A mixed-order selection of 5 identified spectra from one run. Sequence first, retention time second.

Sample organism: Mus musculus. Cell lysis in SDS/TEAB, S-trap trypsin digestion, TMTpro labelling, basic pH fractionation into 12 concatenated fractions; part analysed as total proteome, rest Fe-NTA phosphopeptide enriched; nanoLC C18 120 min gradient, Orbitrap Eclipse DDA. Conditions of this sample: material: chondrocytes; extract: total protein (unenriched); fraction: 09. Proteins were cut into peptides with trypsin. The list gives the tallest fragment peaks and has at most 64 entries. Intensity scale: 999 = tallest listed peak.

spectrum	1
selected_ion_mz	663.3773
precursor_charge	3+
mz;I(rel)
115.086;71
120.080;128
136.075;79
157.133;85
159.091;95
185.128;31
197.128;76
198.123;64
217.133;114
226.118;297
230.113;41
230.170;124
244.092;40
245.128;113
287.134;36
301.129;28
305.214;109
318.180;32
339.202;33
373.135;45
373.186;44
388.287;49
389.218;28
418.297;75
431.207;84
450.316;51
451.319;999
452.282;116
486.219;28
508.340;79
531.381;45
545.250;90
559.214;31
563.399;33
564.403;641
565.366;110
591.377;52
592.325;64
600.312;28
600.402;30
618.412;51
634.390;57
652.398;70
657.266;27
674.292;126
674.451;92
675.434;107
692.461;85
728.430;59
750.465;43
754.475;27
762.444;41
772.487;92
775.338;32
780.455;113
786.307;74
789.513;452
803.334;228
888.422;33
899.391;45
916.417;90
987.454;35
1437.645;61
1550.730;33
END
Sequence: ALPFWNEEIVPQIK(+304.21)
ID confidence: 99%
Competing matches: none close
Fragment ions: 451.319 y1 | 564.403 y2 | 692.461 y3 | 789.513 y4 | 185.128 b2 | 987.454 b8 | 674.451 y3-H2O | 675.434 y3-NH3 | 772.487 y4-NH3 | 157.133 a2 | 197.128 VP internal | 198.123 PQ-CO internal | 217.133 PF-CO internal | 226.118 PQ internal | 244.092 NE internal | 245.128 PF internal | 301.129 WN internal | 339.202 PQI internal | 373.135 NEE internal | 431.207 PFW internal | 486.219 NEEI internal | 545.250 PFWN internal | 559.214 WNEE internal | 674.292 PFWNE internal | 803.334 PFWNEE internal | 120.080 F immonium | 159.091 W immonium | 305.214 tag ion
Eluted at 114.0 min

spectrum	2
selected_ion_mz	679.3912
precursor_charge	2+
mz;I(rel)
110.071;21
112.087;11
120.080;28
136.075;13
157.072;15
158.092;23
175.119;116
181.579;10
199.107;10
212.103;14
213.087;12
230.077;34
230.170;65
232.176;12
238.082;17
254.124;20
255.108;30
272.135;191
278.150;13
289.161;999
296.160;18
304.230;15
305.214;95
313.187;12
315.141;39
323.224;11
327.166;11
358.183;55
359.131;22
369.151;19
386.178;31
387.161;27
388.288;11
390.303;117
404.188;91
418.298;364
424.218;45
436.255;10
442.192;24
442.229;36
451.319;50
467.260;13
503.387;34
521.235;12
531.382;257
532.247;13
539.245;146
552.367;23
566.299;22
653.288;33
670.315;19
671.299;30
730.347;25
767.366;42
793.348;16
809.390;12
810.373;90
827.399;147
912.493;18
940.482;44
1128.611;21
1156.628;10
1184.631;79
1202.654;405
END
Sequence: (+304.21)-LLPPTQN(+0.98)NR
ID confidence: 99%
Competing matches: none close
Fragment ions: 175.119 y1 | 289.161 y2 | 404.188 y3 | 532.247 y4 | 730.347 y6 | 827.399 y7 | 940.482 y8 | 418.298 b1 | 531.382 b2 | 158.092 y1-NH3 | 272.135 y2-NH3 | 386.178 y3-H2O | 387.161 y3-NH3 | 809.390 y7-H2O | 810.373 y7-NH3 | 390.303 a1 | 503.387 a2 | 199.107 PT internal | 230.077 N(+0.98)N internal | 278.150 PPT-H2O internal | 296.160 PPT internal | 327.166 PTQ internal | 424.218 PPTQ internal | 442.192 PTQN(+0.98) internal | 539.245 PPTQN(+0.98) internal | 653.288 PPTQN(+0.98)N internal | 112.087 R-NH3 immonium | 305.214 tag ion
Eluted at 64.4 min

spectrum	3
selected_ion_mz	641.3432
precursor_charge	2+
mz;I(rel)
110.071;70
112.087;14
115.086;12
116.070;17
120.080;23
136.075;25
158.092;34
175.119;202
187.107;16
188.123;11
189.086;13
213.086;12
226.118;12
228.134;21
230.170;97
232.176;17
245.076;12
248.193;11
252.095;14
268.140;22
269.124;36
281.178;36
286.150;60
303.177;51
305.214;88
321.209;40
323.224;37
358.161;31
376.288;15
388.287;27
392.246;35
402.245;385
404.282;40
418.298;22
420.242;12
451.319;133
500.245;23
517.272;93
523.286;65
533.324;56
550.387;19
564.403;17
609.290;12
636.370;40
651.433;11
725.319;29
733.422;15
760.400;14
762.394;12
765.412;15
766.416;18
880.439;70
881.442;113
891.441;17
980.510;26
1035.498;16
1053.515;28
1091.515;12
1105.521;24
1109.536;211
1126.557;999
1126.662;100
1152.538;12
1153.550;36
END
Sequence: (+304.21)-SMLEDVQR
ID confidence: 99%
Competing matches: none close
Fragment ions: 175.119 y1 | 303.177 y2 | 402.245 y3 | 517.272 y4 | 392.246 b1 | 523.286 b2 | 636.370 b3 | 765.412 b4 | 880.439 b5 | 158.092 y1-NH3 | 286.150 y2-NH3 | 500.245 y4-NH3 | 358.161 LED internal | 112.087 R-NH3 immonium | 305.214 tag ion
Eluted at 60.7 min

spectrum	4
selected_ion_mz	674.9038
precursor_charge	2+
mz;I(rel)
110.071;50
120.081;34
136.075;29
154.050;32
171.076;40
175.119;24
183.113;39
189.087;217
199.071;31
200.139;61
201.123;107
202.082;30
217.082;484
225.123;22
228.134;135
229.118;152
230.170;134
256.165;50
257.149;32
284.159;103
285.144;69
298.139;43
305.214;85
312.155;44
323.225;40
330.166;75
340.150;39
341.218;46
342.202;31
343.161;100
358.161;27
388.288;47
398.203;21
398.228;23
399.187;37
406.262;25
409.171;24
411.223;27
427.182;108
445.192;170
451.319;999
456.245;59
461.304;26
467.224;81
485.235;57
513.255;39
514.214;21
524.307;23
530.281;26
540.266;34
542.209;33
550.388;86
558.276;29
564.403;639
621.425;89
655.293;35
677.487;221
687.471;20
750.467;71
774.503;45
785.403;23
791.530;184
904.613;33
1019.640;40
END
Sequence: SEIDLNLIK(+304.21)
ID confidence: 99%
Competing matches: none close
Fragment ions: 451.319 y1 | 564.403 y2 | 677.487 y3 | 791.530 y4 | 904.613 y5 | 1019.640 y6 | 217.082 b2 | 330.166 b3 | 445.192 b4 | 558.276 b5 | 785.403 b7 | 774.503 y4-NH3 | 199.071 b2-H2O | 312.155 b3-H2O | 427.182 b4-H2O | 540.266 b5-H2O | 655.293 b6-NH3 | 189.087 a2 | 530.281 a5 | 200.139 LN-CO internal | 201.123 ID-CO internal | 228.134 LN internal | 229.118 ID internal | 340.150 EID-H2O internal | 341.218 LNL internal | 342.202 IDL internal | 343.161 DLN internal | 358.161 EID internal | 456.245 IDLN internal | 305.214 tag ion
Eluted at 91.9 min

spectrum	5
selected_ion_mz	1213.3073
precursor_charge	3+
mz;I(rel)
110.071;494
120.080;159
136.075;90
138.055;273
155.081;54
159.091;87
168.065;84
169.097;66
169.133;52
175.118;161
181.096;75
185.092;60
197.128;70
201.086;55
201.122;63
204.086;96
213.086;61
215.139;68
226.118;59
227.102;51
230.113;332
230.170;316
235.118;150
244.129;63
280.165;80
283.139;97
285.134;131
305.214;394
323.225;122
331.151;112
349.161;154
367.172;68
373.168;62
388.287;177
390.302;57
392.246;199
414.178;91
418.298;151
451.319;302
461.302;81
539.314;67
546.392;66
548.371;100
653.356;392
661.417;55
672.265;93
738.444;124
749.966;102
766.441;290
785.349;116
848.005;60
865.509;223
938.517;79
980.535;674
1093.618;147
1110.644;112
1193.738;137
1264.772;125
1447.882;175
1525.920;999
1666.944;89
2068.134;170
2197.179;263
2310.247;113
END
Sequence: (+304.21)-SFNIVDIK(+304.21)PANMEELTEVITAAEFHPN
ID confidence: 99%
Competing matches: none close
Fragment ions: 230.113 y2 | 367.172 y3 | 785.349 y7 | 392.246 b1 | 539.314 b2 | 653.356 b3 | 766.441 b4 | 865.509 b5 | 980.535 b6 | 1093.618 b7 | 1525.920 b8 | 2068.134 b13 | 2197.179 b14 | 2310.247 b15 | 213.086 y2-NH3 | 349.161 y3-H2O | 738.444 a4 | 169.097 PA internal | 197.128 LT-H2O internal | 201.086 AE internal | 215.139 LT internal | 226.118 TAA-H2O internal | 235.118 HP internal | 244.129 TAA internal | 283.139 PAN internal | 285.134 FH internal | 373.168 TAAE internal | 414.178 EFH internal | 546.392 IK(+304.21) internal | 661.417 DIK(+304.21) internal | 672.265 PANMEE internal | 110.071 H immonium | 120.080 F immonium | 305.214 tag ion
Eluted at 127.8 min